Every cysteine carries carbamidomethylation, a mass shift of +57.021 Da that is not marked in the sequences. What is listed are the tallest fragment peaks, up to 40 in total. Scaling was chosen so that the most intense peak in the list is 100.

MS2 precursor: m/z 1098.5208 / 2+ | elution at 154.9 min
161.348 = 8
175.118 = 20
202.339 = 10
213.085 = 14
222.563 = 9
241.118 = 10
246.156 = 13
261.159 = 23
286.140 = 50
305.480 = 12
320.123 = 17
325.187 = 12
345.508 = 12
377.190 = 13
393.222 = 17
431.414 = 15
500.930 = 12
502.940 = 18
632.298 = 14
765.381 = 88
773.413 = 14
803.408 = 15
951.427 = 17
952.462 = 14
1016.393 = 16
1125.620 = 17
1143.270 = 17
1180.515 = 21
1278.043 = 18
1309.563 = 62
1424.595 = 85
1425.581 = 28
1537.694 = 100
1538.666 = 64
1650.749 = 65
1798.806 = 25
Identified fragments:
175.118 → y1
246.156 → y2
393.222 → y3
765.381 → y5
1180.515 → y9
1309.563 → y10
1424.595 → y11
1537.694 → y12
1650.749 → y13
286.140 → b3
261.159 → internal LF
Best match: GDLLFLLDENDADWWFAR, probability 99%
Calculated monoisotopic mass: 2195.0324 Da
Error: -2.4 ppm
Cleavages seen: 10 of 17
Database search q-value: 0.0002
Protein match: Tyrosine-protein kinase (MEDL_6393, A0A8S3Q462)
Organism: Mytilus edulis
Residues the ladder does not order: G1-L3, L4-F5, N10-D13

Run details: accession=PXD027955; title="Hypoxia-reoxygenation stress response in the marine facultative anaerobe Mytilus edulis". The sample was obtained from Mytilus edulis. Recorded for this sample: material: digestive gland mitochondria; extract: phosphoprotein enrichment; treatment: normoxic control. Enzyme used for proteolysis: trypsin. The spectra were recorded on Q Exactive.